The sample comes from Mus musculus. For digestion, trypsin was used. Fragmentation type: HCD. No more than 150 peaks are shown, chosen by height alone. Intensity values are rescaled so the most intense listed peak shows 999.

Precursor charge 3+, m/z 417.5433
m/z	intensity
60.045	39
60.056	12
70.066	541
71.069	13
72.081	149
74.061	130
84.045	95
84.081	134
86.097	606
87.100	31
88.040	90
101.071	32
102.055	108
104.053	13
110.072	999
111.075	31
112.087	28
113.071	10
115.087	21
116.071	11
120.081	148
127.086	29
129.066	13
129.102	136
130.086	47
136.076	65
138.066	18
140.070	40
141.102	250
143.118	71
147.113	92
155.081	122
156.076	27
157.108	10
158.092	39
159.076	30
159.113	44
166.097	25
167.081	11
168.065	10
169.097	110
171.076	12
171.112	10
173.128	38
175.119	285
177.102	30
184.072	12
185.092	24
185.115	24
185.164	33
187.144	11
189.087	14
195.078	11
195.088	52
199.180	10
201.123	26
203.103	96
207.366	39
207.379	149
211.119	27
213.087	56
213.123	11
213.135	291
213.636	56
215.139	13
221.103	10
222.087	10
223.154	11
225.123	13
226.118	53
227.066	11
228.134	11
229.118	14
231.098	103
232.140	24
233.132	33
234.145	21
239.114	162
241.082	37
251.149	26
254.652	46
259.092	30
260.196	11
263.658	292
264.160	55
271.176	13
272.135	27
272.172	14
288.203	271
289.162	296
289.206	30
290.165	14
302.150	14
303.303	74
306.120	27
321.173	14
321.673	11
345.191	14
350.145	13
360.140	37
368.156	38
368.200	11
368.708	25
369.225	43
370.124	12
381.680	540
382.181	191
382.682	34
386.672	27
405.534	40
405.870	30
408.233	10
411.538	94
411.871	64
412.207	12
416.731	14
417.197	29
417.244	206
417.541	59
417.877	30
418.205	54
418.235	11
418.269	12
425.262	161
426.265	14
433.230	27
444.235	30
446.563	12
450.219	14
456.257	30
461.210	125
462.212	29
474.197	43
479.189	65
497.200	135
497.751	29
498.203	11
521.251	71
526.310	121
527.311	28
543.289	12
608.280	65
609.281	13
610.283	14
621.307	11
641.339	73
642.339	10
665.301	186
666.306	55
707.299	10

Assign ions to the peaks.
175.12 y1; 288.20 y2; 425.26 y3; 213.14 y3^2; 526.31 y4; 263.66 y4^2; 641.34 y5; 321.17 y5^2; 239.11 b2; 368.16 b3; 497.20 b4; 610.28 b5; 157.11 y1-H2O; 158.09 y1-NH3; 271.18 y2-NH3; 408.23 y3-NH3; 254.65 y4-H2O^2; 368.71 y6-H2O^2; 433.23 y7-H2O^2; 497.75 y8-H2O^2; 221.10 b2-H2O; 350.15 b3-H2O; 479.19 b4-H2O; 707.30 b6-H2O; 211.12 a2; 411.54 p-H2O^3; 417.54 p^3; 201.12 int. LD-CO; 203.10 int. TE-CO; 213.09 int. TE-H2O; 223.15 int. HL-CO; 229.12 int. LD; 231.10 int. TE; 241.08 int. EE-H2O; 251.15 int. HL; 259.09 int. EE; 360.14 int. TEE; 74.06 immonium T; 84.05 immonium E-H2O; 86.10 immonium L/I; 88.04 immonium D; 102.06 immonium E; 110.07 immonium H; 112.09 immonium R-NH3; 87.10 immonium L/I M+1; 111.08 immonium H M+1; 213.64 y3^2 M+1; 264.16 y4^2 M+1; 289.21 y2 M+1; 321.67 y5^2 M+1; 411.87 p-H2O^3 M+1; 412.21 p-H2O^3 M+2; 417.88 p^3 M+1; 426.27 y3 M+1; 498.20 b4 M+1; 527.31 y4 M+1; 642.34 y5 M+1

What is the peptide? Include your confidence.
{"HTEELDTHLR": 0.99}
Probably mixed in: APGFGDNR, charge 2, m/z 417.20; its peaks: 169.10 b2; 226.12 b3; 289.16 y2; 461.21 y4; 608.28 y5; 665.30 y6